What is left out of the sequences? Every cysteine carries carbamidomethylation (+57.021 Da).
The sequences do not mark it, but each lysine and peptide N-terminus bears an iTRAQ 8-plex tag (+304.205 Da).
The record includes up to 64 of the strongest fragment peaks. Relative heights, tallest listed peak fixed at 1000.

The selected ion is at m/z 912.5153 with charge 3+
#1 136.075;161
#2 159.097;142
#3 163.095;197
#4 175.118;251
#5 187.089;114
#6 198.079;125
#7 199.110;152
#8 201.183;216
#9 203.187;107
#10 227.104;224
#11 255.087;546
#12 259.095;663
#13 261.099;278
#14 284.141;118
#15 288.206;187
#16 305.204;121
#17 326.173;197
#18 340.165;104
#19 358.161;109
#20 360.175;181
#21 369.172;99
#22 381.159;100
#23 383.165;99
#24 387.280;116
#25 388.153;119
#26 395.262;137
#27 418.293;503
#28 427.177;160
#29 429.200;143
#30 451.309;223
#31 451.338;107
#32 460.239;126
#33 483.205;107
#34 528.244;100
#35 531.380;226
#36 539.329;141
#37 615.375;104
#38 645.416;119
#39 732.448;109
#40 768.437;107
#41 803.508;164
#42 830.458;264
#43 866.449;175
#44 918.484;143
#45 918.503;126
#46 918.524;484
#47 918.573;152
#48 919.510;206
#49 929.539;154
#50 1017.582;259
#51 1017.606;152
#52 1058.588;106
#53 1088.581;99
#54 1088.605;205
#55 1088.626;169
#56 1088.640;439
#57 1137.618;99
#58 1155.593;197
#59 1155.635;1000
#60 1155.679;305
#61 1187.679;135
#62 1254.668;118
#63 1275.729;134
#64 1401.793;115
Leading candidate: ILNSADVAVFFVPEVSQLDLVR - near certain
Mods: only the fixed ones
Elemental formula: C119[13C]7H203N30[15N]O36
Explained intensity: 34%
Bond coverage: 16 of 21
Residues whose order the peaks leave open: F11-V12, S16-Q17, L18-V21
Peak assignments:
y_1 175.118
y_5 615.375
y_7 830.458
y_8 929.539
y_9 1058.588
y_10 1155.635
y_12 1401.793
b_1 418.293
b_2 531.380
b_3 645.416
b_4 732.448
b_5 803.508
b_6 918.524
b_7 1017.582
b_8 1088.626
b_9 1187.679
y_10-H2O 1137.618

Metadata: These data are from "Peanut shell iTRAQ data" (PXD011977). Material from Arachis hypogaea was analysed. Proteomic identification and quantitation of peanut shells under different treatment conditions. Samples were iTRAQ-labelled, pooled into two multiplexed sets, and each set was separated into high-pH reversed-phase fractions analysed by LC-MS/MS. Experimental condition: run type: fraction series; material: shell; extract: high-pH reversed-phase peptide fraction; itraq channels: mixed treatment conditions. Digest: trypsin. Recorded on TripleTOF 5600.